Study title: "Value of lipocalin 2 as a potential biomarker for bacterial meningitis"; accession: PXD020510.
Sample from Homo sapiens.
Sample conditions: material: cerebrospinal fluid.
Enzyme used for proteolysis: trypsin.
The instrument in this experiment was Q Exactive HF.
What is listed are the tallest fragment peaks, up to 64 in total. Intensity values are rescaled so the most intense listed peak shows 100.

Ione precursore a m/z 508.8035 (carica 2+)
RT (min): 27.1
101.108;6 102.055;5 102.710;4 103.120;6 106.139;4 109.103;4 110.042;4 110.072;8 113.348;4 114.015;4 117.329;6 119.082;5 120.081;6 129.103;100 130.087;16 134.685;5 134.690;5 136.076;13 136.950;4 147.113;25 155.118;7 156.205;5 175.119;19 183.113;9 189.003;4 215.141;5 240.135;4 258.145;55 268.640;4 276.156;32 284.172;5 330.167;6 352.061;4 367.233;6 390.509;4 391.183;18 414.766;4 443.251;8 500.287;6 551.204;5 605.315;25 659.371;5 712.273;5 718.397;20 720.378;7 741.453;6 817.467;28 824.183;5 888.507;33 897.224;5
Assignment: KAVLTIDEK - high, 99%
Theoretical neutral mass: 1015.5914 Da; Intensity explained: 69%; Bonds covered: 7 of 8; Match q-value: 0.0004; Precursor neutral mass: 1015.592 Da
Identified fragments: 101.108 is a1, 102.055 is Imm-E, 129.103 is y1-H2O, 130.087 is y1-NH3, 147.113 is y1, 183.113 is b2-NH3, 215.141 is int LT, 258.145 is y2-H2O, 276.156 is y2, 330.167 is int TID, 391.183 is y3, 443.251 is int LTID, 500.287 is precursor-NH3 2+, 605.315 is y5, 718.397 is y6, 741.453 is b7, 817.467 is y7, 888.507 is y8